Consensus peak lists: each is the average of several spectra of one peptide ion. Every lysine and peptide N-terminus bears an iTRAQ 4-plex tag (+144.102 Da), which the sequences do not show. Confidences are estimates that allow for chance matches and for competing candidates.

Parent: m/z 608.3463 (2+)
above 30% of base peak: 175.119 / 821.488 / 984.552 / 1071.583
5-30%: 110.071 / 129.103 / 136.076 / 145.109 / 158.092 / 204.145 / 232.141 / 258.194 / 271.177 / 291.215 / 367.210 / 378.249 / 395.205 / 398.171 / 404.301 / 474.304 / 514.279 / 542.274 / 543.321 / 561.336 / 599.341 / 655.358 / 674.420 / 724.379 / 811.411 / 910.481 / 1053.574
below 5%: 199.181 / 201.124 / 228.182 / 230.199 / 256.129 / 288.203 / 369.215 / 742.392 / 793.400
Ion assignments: 136.076 -> imm Y; 145.109 -> whole tag; 158.092 -> y1-NH3; 175.119 -> y1; 201.124 -> int. IS; 204.145 -> a1; 232.141 -> b1; 271.177 -> y2-NH3; 288.203 -> y2; 367.210 -> a2; 395.205 -> b2; 474.304 -> y4; 514.279 -> a3; 542.274 -> b3; 543.321 -> y5-H2O; 561.336 -> y5; 599.341 -> prec-H2O++; 655.358 -> b4; 674.420 -> y6; 724.379 -> b5-H2O; 742.392 -> b5; 811.411 -> b6-H2O; 821.488 -> y7; 910.481 -> b7-H2O; 984.552 -> y8
Proposed peptide: SYFISSVIR (confidence 99%)
Calculated monoisotopic mass: 1214.6781 Da; Bond coverage: 7 of 8; Stretches of unproven order: S6-V7

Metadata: The sample analysed here came from Plasmodium falciparum. Fragmentation was done with HCD.